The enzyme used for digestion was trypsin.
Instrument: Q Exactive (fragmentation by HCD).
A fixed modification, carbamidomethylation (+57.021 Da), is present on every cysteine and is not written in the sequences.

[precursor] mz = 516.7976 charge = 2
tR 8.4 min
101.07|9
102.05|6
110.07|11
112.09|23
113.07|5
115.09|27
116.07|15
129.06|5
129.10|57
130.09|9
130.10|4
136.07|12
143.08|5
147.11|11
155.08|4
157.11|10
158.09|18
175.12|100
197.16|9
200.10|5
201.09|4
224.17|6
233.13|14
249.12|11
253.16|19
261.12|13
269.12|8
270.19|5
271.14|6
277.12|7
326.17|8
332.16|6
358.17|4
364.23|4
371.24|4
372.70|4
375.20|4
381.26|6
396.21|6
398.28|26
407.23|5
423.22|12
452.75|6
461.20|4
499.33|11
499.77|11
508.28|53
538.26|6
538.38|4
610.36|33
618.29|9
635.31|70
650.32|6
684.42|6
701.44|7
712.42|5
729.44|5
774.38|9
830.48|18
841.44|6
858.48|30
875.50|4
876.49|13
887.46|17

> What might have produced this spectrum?
- KLRPYAER (confident)

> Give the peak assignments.
y1 175.12 | y3 375.20 | y4 538.26 | y5 635.31 | y6^2 396.21 | y7^2 452.75 | b3 398.28 | b6 729.44 | b7 858.48 | y1-H2O 157.11 | y1-NH3 158.09 | y3-NH3 358.17 | y4-NH3^2 261.12 | y5-NH3 618.29 | y6-NH3 774.38 | y7-NH3 887.46 | b2-H2O 224.17 | b3-NH3 381.26 | b6-NH3 712.42 | b7-NH3 841.44 | a6 701.44 | a7 830.48 | prec-NH3^2 508.28 | AE internal 201.09 | LR internal 270.19 | PYA internal 332.16 | PYAE internal 461.20 | immonium E 102.05 | immonium R-NH3 112.09 | immonium Y 136.07

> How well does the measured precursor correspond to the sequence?
Error in ppm: -6.7 (calculated m/z 516.8011).

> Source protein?
Large ribosomal subunit protein bL17 (rplQ, O86775), residues 43 to 50.

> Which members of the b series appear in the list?
b3, b6 and b7.